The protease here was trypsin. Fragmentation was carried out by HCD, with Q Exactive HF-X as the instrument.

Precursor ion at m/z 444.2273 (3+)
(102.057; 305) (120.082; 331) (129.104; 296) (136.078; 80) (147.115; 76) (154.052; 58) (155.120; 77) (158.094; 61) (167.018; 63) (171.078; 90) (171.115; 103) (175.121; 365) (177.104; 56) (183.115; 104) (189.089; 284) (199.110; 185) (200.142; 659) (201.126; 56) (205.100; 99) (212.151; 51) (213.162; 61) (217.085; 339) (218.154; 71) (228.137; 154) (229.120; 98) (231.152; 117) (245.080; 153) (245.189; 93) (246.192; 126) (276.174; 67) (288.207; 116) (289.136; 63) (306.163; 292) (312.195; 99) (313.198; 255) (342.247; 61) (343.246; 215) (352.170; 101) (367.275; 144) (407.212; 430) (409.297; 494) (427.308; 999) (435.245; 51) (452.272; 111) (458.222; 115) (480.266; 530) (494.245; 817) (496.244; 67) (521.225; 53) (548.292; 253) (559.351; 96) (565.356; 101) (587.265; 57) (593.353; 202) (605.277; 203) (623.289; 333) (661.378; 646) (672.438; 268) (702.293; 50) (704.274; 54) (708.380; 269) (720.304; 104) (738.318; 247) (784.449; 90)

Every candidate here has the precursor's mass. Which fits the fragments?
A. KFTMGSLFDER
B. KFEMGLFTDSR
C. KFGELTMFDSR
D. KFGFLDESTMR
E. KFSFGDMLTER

Answer: D
Matched ions (b and y): 2 for A, 3 for B, 3 for C, 10 for D and 2 for E.

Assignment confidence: secure, 99%
Peak identities:
mz,ion
494.245,y4
480.266,b4
407.212,y3
175.121,y1
623.289,y5
120.082,immonium F
102.057,immonium E
306.163,y2
708.380,b6
738.318,y6
605.277,y5-H2O
593.353,b5
452.272,a4
720.304,y6-H2O
565.356,a5
352.170,internal-FGF
276.174,b2
289.136,y2-NH3
158.094,y1-NH3